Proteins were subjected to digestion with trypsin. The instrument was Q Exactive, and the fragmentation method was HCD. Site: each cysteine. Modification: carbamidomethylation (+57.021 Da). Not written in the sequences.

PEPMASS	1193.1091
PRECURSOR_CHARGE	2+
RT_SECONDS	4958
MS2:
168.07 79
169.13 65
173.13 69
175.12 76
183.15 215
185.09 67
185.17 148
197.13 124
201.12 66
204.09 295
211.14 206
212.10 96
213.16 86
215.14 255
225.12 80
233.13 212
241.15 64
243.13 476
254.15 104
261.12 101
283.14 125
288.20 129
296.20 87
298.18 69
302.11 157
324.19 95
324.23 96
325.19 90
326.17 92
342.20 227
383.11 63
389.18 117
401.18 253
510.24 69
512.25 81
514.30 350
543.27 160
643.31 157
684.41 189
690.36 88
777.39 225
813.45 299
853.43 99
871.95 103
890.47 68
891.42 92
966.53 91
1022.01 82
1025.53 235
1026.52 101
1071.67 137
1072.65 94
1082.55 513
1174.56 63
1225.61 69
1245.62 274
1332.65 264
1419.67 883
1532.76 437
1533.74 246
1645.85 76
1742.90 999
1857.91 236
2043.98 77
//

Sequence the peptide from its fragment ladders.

Taking the precursor at m/z 1193.1091 with its charge of 2+, we get a neutral mass of 2384.204 Da.

y ladder from the C-terminus, baseline water + proton = 19.018:
y1 175.12: +156.10 = R
y2 288.20: +113.08 = L/I
y4 514.30: +226.10 = a gap (could be E + P, in either order)
y6 684.41: +170.11 = a gap (could be A + V, or G + L/I, in either order)
y7 813.45: +129.04 = E
y9 1025.53: +212.08 = a gap (could be D + P, in either order)
y10 1082.55: +57.02 = G
y11 1245.62: +163.07 = Y
y12 1332.65: +87.03 = S
y13 1419.67: +87.02 = S
y14 1532.76: +113.09 = L/I
y15 1645.85: +113.09 = L/I
y16 1742.90: +97.05 = P
y17 1857.91: +115.01 = D
y18 2043.98: +186.07 = W
Beyond the last y ion, up to the whole peptide (MH+): 341.23 = residues not identified by this step

Take a proton (1.007) as the start and read the b series from the N-terminus:
b2 243.13: +242.12 = a gap (could be E + L/I, or K + N, in either order)
b3 342.20: +99.07 = V
b5 643.31: +301.11 = a gap (could be D + W, in either order)
b7 853.43: +210.12 = a gap (could be L/I + P, in either order)
b8 966.53: +113.10 = L/I

These steps get as far as <242.12>VWDPLLSSYG<212.08>E<170.11><226.10>LR, leaving the gaps open. Read L as L or I.

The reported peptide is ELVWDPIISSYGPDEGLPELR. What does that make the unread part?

242.12 = EL (calculated 242.127)
212.08 = PD (calculated 212.080)
170.11 = GL (calculated 170.106)
226.10 = PE (calculated 226.095)
Calculated mass 2384.190 Da; observed 2384.204 Da.

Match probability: 0.90
Assignments:
  175.12 y1
  288.20 y2
  514.30 y4
  684.41 y6
  813.45 y7
  1025.53 y9
  1082.55 y10
  1245.62 y11
  1332.65 y12
  1419.67 y13
  1532.76 y14
  1645.85 y15
  1742.90 y16
  871.95 y16 2+
  1857.91 y17
  2043.98 y18
  243.13 b2
  342.20 b3
  643.31 b5
  853.43 b7
  966.53 b8
  225.12 b2-H2O
  324.19 b3-H2O
  215.14 a2
  173.13 int(IS-CO)
  183.15 int(PI-CO)
  185.17 int(LV-CO)
  201.12 int(IS)
  211.14 int(PI)
  213.16 int(LV)
  302.11 int(WD)
  324.23 int(PII)
  326.17 int(DPI)
  401.18 int(VWD)
  512.25 int(WDPI)